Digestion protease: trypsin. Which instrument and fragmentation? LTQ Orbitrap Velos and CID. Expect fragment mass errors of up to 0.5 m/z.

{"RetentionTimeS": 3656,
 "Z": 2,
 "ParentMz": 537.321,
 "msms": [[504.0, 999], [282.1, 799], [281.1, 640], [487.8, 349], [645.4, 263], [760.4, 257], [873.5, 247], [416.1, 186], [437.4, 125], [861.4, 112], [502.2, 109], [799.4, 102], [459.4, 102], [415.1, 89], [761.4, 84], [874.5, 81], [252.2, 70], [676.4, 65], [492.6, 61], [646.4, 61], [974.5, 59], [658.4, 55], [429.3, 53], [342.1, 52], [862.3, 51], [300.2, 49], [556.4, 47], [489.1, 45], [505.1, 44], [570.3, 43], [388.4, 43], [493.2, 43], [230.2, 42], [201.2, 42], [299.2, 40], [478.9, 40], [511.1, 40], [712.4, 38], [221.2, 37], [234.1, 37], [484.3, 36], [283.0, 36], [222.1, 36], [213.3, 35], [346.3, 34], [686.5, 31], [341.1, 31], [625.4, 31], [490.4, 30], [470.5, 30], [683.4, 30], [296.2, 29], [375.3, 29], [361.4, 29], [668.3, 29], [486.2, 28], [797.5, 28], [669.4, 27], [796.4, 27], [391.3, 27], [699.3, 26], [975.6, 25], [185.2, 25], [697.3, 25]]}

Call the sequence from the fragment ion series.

The precursor's neutral mass is 1072.627 Da, given m/z 537.321 and charge 2+.

Stepping through the y ions from the C-terminus, beginning from water plus a proton (19.018):
y? 252.2: +233.2 = residues not identified by this step
y? 388.4: +136.2 = residues not identified by this step
y? 459.4: +71.0 = A
y? 645.4: +186.0 = W
y? 760.4: +115.0 = D
y? 873.5: +113.1 = L/I
y? 974.5: +101.0 = T
From the last y ion up to MH+: 99.1 = V

b ions in order from the N-terminus, measured from a proton (1.007):
b2 201.2: +200.2 = perhaps A + E, or L/I + S, or T + V (order unknown)
b4 429.3: +228.1 = perhaps D + L/I, or E + V, or M + P, or N + N (order unknown)
b6 686.5: +257.2 = perhaps A + W, or C(+57.02) + P, or E + K/Q, or R + T (order unknown)
Last b -> MH+ - H2O (whole peptide): 369.1 = residues not identified by this step

Sequence with mass gaps: VTLDWA<gap 136.2><gap 233.2>. L is written for L/I.

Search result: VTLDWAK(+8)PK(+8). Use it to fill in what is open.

136.2 = K(+8) (calculated 136.109)
233.2 = PK(+8) (calculated 233.162)
Its calculated mass is 1072.625 Da, and the precursor gives 1072.627.

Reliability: 0.99
Assigned peaks:
- 252.2: y2
- 388.4: y3
- 459.4: y4
- 230.2: y4 2+
- 645.4: y5
- 760.4: y6
- 873.5: y7
- 437.4: y7 2+
- 974.5: y8
- 487.8: y8 2+
- 201.2: b2
- 429.3: b4
- 686.5: b6
- 234.1: y2-H2O
- 296.2: b3-H2O
- 668.3: b6-H2O
- 646.4: y5 13C
- 761.4: y6 13C
- 874.5: y7 13C
- 975.6: y8 13C